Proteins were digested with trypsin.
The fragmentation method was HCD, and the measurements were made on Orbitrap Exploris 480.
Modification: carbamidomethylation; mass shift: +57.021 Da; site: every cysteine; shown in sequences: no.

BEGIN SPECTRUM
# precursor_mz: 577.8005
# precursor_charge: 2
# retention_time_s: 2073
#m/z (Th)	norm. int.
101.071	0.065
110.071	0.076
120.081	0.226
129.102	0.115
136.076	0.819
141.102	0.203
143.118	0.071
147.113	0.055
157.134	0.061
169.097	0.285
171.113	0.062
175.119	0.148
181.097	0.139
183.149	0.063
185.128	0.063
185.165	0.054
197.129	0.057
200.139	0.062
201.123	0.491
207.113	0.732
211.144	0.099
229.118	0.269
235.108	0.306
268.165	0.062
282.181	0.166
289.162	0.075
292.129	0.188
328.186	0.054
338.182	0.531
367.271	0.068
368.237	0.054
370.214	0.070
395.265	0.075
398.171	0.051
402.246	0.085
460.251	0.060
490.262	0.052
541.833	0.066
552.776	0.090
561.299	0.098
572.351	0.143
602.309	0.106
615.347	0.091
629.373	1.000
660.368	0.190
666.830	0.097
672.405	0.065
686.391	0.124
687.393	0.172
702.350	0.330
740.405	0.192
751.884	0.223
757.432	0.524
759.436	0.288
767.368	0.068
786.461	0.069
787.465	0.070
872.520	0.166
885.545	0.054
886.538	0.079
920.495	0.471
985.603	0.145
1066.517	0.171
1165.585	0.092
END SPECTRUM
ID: SFYQGGLINR, probability 99%
Molecular formula: C52H79N15O15; Mass error: -1.3 ppm; Explained intensity: 46%; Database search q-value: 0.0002; Stretches of unproven order: S1-F2, G6-L7
Marked peaks: y6 = 629.373, immonium Y = 136.076, a2 = 207.113, y7 = 757.432, y8 = 920.495, b2 = 235.108, immonium F = 120.081, y7-NH3 = 740.405, int. YQ = 292.129, y1 = 175.119, y5 = 572.351, y3 = 402.246, y2 = 289.162, int. GL-CO = 143.118, immonium Q = 101.071, int. GL = 171.113, b3 = 398.171